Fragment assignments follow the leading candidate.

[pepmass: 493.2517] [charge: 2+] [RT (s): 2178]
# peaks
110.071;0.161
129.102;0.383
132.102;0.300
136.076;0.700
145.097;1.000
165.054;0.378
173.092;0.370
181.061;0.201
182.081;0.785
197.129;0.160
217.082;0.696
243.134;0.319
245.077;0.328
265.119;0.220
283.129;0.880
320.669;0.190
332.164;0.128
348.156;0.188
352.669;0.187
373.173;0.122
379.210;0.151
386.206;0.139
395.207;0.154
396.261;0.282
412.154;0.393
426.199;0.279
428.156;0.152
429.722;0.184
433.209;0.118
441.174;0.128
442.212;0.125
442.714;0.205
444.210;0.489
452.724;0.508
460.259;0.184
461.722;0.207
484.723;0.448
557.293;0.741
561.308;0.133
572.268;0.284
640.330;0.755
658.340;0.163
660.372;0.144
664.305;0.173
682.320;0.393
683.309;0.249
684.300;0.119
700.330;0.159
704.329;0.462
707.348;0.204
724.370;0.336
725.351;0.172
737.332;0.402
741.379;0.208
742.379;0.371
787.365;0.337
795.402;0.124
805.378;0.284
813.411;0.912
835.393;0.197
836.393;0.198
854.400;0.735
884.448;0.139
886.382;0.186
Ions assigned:
a2	145.097
y7	813.411
b8	854.400
y6-H2O	682.320
b2	173.092
y2-H2O	243.134
y1	132.102
y5	572.268
b7-H2O	707.348
b8-H2O	836.393
b7	725.351
H immonium	110.071
y6	700.330
int. LQH	379.210
y8	884.448
int. HSSE	441.174
y7-H2O	795.402
Proposed peptide: TALQHSSEL
Estimated confidence: 99%
Modifications: none
Formula: C41H68N12O16
Calculated mass: 984.4876 Da
Precursor mass error: +1.2 ppm
Explained intensity: 28%
Bond coverage: 6 of 8
Taxon: Homo sapiens

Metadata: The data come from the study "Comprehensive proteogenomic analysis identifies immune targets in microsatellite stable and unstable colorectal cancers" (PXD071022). Sample from Homo sapiens. Sample conditions: material: primary tumor tissue (rectum); clinical group: rectum adenocarcinoma; extract: HLA class I peptides (W6/32 immunoprecipitation). Digestion: none; peptides measured without protease treatment. Note that the instrument was Orbitrap Ascend.